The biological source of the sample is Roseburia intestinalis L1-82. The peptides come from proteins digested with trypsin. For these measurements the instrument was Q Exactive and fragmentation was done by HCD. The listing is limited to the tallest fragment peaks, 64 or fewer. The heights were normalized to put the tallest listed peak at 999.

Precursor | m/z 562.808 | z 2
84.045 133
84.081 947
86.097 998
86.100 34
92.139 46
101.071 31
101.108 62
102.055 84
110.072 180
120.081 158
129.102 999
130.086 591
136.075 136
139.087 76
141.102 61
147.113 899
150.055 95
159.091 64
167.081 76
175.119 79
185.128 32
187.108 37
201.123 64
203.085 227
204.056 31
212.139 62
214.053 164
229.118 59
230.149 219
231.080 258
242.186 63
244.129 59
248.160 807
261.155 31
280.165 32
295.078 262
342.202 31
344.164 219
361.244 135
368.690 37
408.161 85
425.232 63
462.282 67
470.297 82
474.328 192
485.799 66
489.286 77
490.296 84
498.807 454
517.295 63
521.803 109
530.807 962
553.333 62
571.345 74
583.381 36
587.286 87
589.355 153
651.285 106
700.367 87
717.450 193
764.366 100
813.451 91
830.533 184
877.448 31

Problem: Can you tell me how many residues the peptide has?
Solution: 9 amino acid residues.

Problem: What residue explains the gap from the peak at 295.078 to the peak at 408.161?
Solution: With a residue mass of 113.084, leucine or isoleucine (L/I) matches the gap of 113.083.

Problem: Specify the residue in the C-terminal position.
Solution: K, that is, lysine.

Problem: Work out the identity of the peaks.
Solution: 129.102 is y(1)-H2O; 86.097 is L/I immonium; 530.807 is precursor-CH4SO²⁺; 84.081 is K-NH3 immonium; 147.113 is y(1); 248.160 is y(2); 130.086 is y(1)-NH3; 295.078 is b(2); 231.080 is b(2)-CH4SO; 230.149 is y(2)-H2O; 344.164 is b(3)-CH4SO; 717.450 is y(6); 474.328 is y(4); 830.533 is y(7); 589.355 is y(5); 361.244 is y(3); 651.285 is b(5); 764.366 is b(6); 813.451 is b(7)-CH4SO; 587.286 is b(5)-CH4SO; 700.367 is b(6)-CH4SO; 408.161 is b(3); 470.297 is internal IKDI; 489.286 is y(8)²⁺; 571.345 is y(5)-H2O; 201.123 is internal DI-CO; 242.186 is internal IK; 101.108 is K immonium; 244.129 is internal KD; 229.118 is internal DI; 877.448 is b(7); 342.202 is internal DIL

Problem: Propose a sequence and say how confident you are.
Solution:
1. M[+15.9949]M[+15.9949]IKDILTK (confidence 99%)

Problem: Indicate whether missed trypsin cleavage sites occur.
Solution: No cut occurred after K4, so the count is 1.

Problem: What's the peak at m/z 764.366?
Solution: That's b(6) at m/z 764.366, in other words the first 6 residues (MMIKDI), charge 1+.